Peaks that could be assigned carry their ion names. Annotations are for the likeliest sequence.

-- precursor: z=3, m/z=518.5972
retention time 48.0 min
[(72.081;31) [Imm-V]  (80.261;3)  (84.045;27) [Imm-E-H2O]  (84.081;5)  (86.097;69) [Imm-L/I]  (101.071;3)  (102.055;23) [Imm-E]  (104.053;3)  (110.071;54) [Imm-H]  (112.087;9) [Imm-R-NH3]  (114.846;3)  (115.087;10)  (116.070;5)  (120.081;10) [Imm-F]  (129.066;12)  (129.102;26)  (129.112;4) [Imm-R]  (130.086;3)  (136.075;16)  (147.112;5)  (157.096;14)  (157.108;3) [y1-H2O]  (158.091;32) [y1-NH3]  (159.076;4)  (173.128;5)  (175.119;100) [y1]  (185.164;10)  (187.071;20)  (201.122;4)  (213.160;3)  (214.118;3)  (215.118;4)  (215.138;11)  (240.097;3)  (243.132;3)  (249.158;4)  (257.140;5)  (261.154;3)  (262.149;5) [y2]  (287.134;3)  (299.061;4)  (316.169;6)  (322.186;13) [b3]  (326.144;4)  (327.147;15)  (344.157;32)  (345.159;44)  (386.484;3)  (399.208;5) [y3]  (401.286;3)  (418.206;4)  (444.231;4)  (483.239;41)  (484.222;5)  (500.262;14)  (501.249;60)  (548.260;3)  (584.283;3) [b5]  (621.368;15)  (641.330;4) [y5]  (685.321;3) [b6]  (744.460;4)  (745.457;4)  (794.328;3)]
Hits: {"ALHFDTVEEIHSR": 0.98}
Error: +4.1 ppm
Neutral mass: 1552.770 Da

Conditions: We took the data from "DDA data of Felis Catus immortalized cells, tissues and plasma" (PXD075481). The origin of the sample is Felis catus. Experimental condition: material: brain tissue; health: healthy. The protease used was trypsin. The measurements used Q Exactive HF as the mass spectrometer and HCD for fragmentation.